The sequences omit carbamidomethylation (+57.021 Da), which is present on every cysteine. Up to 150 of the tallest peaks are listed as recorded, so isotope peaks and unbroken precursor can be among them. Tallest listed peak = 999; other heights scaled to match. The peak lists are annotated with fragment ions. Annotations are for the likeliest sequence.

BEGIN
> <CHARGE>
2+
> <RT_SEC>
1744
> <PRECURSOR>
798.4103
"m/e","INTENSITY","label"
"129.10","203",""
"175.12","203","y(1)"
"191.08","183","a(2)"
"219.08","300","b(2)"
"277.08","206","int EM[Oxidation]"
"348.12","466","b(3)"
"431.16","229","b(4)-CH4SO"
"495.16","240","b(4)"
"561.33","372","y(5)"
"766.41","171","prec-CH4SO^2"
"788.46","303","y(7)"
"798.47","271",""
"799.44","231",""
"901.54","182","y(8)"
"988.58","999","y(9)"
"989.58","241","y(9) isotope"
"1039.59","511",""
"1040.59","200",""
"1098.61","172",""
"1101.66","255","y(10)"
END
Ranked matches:
- M[Oxidation]AEM[Oxidation]ISLNITALTR - secure, 99%
PTMs: oxidation on M1 and oxidation on M4; Molecular formula: C66H118N18O23S2; Precursor error: +0.1 ppm; Bond coverage: 8 of 13; Precursor neutral mass: 1594.806 Da

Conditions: The sample: material: biological traces on historical clothing; extract: SDS-PAGE single band, trypsin digest. Cleaved with trypsin. The instrument was Orbitrap Astral.